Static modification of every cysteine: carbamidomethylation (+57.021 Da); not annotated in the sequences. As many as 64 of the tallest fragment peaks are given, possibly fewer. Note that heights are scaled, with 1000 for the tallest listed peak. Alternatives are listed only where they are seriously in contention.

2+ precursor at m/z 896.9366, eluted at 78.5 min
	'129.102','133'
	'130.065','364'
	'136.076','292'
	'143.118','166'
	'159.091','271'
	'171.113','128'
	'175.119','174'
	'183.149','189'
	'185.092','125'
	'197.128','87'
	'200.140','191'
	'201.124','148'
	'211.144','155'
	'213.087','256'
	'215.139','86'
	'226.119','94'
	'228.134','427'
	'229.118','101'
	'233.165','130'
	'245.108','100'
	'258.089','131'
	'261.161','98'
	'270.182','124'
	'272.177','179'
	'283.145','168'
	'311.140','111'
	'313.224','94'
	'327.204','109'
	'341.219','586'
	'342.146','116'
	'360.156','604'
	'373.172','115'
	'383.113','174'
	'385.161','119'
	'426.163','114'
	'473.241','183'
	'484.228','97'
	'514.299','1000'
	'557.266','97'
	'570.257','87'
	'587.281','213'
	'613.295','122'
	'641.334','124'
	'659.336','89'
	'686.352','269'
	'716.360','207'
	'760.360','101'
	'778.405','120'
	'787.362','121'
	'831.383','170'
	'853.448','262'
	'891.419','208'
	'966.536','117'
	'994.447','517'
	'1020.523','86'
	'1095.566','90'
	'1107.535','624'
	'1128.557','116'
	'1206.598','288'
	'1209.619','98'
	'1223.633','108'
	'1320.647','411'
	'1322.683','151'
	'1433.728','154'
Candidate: DPFLNVIYDSDPLER (near certain, 99%)
Mods: none
Formula: C81H121N19O27
Precursor error: -5.2 ppm
Share of listed intensity explained: 55%
Bond coverage: 10 of 14
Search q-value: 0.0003
Observed mass: 1791.859 Da
Order not fixed by the main ion series: D1-P2, S10-D11, P12-E14
Ion assignments:
	'129.102','133' ?
	'130.065','364' ?
	'136.076','292' Imm-Y
	'143.118','166' ?
	'159.091','271' ?
	'171.113','128' ?
	'175.119','174' y1
	'183.149','189' PL-CO internal
	'185.092','125' a2
	'197.128','87' ?
	'200.140','191' LN-CO internal
	'201.124','148' ?
	'211.144','155' PL internal
	'213.087','256' b2
	'215.139','86' ?
	'226.119','94' ?
	'228.134','427' LN internal
	'229.118','101' ?
	'233.165','130' FL-CO internal
	'245.108','100' ?
	'258.089','131' ?
	'261.161','98' FL internal
	'270.182','124' ?
	'272.177','179' ?
	'283.145','168' ?
	'311.140','111' ?
	'313.224','94' ?
	'327.204','109' LNV internal
	'341.219','586' ?
	'342.146','116' b3-H2O
	'360.156','604' b3
	'373.172','115' ?
	'383.113','174' ?
	'385.161','119' ?
	'426.163','114' ?
	'473.241','183' b4
	'484.228','97' ?
	'514.299','1000' y4
	'557.266','97' ?
	'570.257','87' b5-NH3
	'587.281','213' b5
	'613.295','122' ?
	'641.334','124' ?
	'659.336','89' ?
	'686.352','269' b6
	'716.360','207' y6
	'760.360','101' ?
	'778.405','120' ?
	'787.362','121' ?
	'831.383','170' y7
	'853.448','262' ?
	'891.419','208' ?
	'966.536','117' ?
	'994.447','517' y8
	'1020.523','86' ?
	'1095.566','90' ?
	'1107.535','624' y9
	'1128.557','116' ?
	'1206.598','288' y10
	'1209.619','98' ?
	'1223.633','108' ?
	'1320.647','411' y11
	'1322.683','151' ?
	'1433.728','154' y12

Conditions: Apoplastic fluid or o-chlorophenol-extracted culture medium proteins (or gel pieces) reduced with TCEP, alkylated, Lys-C/trypsin digested, C18 desalted; flagellin digests extracted without trypsin. Nano-LC C18, Q Exactive DDA, HCD top10. Sample details: organism: Arabidopsis thaliana; strain: Columbia; material: leaf apoplastic fluid; genotype: wild type; extract: Lys-C/trypsin digest. Peptides were generated by digestion with trypsin. The instrument was Q Exactive, and the fragmentation method was HCD.